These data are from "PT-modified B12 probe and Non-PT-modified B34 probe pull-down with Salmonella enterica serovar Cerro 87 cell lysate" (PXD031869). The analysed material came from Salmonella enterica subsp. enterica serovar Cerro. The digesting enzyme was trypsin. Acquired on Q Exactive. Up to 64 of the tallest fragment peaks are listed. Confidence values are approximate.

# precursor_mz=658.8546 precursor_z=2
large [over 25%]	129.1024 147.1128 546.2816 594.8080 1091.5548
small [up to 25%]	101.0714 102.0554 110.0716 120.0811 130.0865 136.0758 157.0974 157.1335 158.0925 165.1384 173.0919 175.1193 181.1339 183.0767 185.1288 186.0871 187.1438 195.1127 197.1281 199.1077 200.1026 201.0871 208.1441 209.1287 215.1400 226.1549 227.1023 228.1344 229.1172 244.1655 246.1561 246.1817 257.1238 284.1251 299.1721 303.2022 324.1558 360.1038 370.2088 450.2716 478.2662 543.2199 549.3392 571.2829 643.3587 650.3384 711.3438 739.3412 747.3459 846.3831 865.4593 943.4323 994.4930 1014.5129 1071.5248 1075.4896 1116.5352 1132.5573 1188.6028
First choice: KPPEGMQVFGVK
Confidence: 99%
Modified residues: none; Monoisotopic mass: 1315.6958 Da; Error: -0.9 ppm; Bond coverage: 9 of 11; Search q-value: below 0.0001; Measured neutral mass: 1315.695 Da; Residues whose order the peaks leave open: G5-Q7
Peak assignments: 101.07: immonium Q; 102.06: immonium E; 120.08: immonium F; 129.10: y1-18; 130.09: y1-17; 147.11: y1; 157.10: internal-GV; 195.11: internal-PP; 199.11: internal-PE-28; 208.14: b2-18; 209.13: b2-17; 226.15: b2; 227.10: internal-PE; 228.13: internal-QV; 246.18: y2; 284.13: internal-PEG; 303.20: y3; 324.16: internal-PPE; 450.27: y4; 543.22: internal-PEGMQ; 546.28: y10^2+; 549.34: y5; 594.81: y11^2+; 650.34: parent-17^2+; 865.46: y8; 994.49: y9; 1014.51: b9; 1071.52: b10; 1091.55: y10; 1188.60: y11